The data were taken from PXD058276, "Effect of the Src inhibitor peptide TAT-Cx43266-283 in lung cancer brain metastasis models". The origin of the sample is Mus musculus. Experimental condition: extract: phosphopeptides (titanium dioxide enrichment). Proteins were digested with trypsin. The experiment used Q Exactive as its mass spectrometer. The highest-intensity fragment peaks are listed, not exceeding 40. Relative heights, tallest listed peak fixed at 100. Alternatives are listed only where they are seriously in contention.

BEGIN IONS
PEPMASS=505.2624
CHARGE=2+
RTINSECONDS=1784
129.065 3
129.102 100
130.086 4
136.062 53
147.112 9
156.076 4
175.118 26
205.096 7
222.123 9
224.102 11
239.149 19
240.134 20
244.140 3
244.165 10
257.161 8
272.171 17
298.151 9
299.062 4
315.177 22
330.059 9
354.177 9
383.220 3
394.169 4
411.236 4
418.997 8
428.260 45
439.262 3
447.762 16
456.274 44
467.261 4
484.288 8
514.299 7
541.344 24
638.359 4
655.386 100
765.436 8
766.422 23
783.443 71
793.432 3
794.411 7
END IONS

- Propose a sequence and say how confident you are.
  KQNLLAS(ph)R, probability 99%

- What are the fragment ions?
  175.118 = y1; 239.149 = b2-H2O; 240.134 = b2-NH3; 244.140 = y2-H3PO4; 257.161 = b2; 315.177 = y3-H3PO4; 354.177 = b3-NH3; 428.260 = y4-H3PO4; 456.274 = precursor-H3PO4^2+; 467.261 = b4-NH3; 484.288 = b4; 541.344 = y5-H3PO4; 655.386 = y6-H3PO4; 783.443 = y7-H3PO4